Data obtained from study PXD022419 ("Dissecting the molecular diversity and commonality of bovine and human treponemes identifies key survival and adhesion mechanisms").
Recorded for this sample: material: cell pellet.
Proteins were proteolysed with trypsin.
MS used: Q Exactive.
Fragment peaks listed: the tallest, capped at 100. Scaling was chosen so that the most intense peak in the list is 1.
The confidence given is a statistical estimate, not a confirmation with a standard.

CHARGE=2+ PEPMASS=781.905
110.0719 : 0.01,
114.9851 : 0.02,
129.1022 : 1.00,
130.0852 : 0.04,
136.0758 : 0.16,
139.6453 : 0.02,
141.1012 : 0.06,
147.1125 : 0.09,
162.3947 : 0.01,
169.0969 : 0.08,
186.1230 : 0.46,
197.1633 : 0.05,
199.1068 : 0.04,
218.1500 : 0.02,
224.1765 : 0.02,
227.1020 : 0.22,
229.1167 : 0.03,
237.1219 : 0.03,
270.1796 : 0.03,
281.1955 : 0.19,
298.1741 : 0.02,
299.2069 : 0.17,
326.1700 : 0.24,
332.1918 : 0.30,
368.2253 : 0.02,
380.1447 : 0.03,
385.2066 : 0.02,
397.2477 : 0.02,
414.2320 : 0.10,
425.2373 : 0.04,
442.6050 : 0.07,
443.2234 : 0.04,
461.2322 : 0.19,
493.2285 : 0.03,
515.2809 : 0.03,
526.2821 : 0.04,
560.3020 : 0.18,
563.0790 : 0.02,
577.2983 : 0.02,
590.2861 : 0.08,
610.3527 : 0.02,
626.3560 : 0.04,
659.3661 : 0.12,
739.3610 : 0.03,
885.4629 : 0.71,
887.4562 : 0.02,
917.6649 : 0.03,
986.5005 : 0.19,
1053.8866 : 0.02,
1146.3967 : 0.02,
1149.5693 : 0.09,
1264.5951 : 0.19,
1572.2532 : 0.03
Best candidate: GKLDYTPEVVEGGAK (almost certain, 99%)
PTMs: none; Calculated monoisotopic mass: 1561.7988 Da; Explained intensity: 87%; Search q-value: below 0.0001; Precursor neutral mass: 1561.795 Da; Residues the ladder does not order: G1-K2, P7-E8
Ion assignments:
  147.11 y(1)+
  218.15 y(2)+
  332.19 y(4)+
  461.23 y(5)+
  560.30 y(6)+
  659.37 y(7)+
  885.46 y(9)+
  986.50 y(10)+
  1149.57 y(11)+
  1264.60 y(12)+
  186.12 b(2)+
  299.21 b(3)+
  414.23 b(4)+
  577.30 b(5)+
  129.10 y(1)-H2O+
  130.09 y(1)-NH3+
  443.22 y(5)-H2O+
  169.10 b(2)-NH3+
  281.20 b(3)-H2O+
  199.11 int TP
  227.10 int PE
  229.12 int LD
  326.17 int PEV
  380.14 int DYT
  385.21 int VVEG
  425.24 int PEVV
  493.23 int LDYT
  136.08 immonium Y